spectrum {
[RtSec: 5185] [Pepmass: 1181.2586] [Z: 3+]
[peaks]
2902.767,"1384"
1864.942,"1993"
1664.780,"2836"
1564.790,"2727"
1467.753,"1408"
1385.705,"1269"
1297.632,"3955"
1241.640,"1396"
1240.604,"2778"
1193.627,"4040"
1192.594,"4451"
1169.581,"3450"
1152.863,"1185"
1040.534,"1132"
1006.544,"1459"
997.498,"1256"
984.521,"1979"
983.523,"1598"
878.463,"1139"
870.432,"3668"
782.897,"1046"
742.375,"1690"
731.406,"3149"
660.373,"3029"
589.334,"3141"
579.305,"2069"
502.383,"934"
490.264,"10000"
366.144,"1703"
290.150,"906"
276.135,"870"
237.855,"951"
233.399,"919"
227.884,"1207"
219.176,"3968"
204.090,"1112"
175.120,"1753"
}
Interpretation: [+57.0215]-VHWVYQLGEAGPAVLSIDEDIGEQFAAVSLDR
Estimated probability: 45%
Lower-ranked matches: VH[+57.0215]WVYQLGEAGPAVLSIDEDIGEQFAAVSLDR (25%); other (30%)
These differ only in where the modification sits.
Ions assigned (top candidate): 175.120 (y1) | 290.150 (y2) | 490.264 (y4) | 589.334 (y5) | 660.373 (y6) | 731.406 (y7) | 878.463 (y8) | 1006.544 (y9) | 1192.594 (y11) | 1664.780 (y15) | 579.305 (b4) | 742.375 (b5) | 870.432 (b6) | 983.523 (b7) | 1040.534 (b8) | 1169.581 (b9) | 1240.604 (b10) | 1297.632 (b11) | 1564.790 (b14) | 782.897 (b14(2+)) | 276.135 (internal QF) | 984.521 (b7 isotope)

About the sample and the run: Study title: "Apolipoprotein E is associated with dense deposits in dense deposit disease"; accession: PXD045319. Sample organism: Homo sapiens. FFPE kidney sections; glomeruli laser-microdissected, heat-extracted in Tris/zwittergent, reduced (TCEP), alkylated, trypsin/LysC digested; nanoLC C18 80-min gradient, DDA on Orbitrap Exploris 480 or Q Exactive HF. Proteins were proteolysed with trypsin.